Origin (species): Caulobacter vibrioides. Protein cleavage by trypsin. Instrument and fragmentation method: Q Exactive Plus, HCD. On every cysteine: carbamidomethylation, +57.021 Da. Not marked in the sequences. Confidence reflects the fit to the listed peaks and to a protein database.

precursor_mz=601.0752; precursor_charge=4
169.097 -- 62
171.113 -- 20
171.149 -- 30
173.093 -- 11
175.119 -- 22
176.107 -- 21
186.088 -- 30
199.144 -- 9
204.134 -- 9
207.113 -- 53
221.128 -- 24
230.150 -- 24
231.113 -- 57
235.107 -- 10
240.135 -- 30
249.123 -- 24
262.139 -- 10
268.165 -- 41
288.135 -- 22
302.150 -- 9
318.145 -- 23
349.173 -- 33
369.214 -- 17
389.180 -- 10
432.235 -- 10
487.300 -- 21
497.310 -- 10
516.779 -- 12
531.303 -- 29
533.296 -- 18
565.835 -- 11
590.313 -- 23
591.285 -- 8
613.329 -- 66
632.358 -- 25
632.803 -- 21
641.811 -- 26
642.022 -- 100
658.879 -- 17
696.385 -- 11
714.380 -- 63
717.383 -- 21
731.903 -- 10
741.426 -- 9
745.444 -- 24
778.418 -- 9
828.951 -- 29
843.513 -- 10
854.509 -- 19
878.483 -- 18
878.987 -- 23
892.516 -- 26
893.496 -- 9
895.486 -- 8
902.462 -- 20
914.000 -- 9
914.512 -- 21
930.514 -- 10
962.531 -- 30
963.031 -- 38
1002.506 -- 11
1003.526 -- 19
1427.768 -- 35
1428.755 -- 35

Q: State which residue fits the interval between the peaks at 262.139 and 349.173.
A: The gap amounts to 87.034; the matching residue is serine (S) at residue mass 87.032.

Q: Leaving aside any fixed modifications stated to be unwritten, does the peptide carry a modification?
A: None.

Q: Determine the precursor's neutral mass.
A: 2400.272 Da, calculated as (m/z − 1.00728) × 4.

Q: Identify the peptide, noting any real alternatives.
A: ASFTAPAVTKPETAHFIVAISDK
Confidence: 99%

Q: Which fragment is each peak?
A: {"240.14": "int. APA", "262.14": "y2", "268.17": "int. PAV", "288.14": "b3-H2O", "349.17": "y3", "369.21": "int. PAVT", "389.18": "b4-H2O", "497.31": "int. PAVTK", "533.30": "y5", "632.36": "y6", "642.02": "y18^3+", "714.38": "y13^2+", "745.44": "y7", "778.42": "y14^2+", "828.95": "y15^2+", "878.48": "y16^2+", "878.99": "y16^2+ M+1", "892.52": "y8", "914.00": "y17^2+", "962.53": "y18^2+", "963.03": "y18^2+ M+1", "1427.77": "y13"}
Another precursor seems to contribute: KIVSDGNGMNAWVAWR, charge 3, m/z 601.97; its peaks: y1 175.12, y3 432.24, y4 531.30, y5 717.38, y7 902.46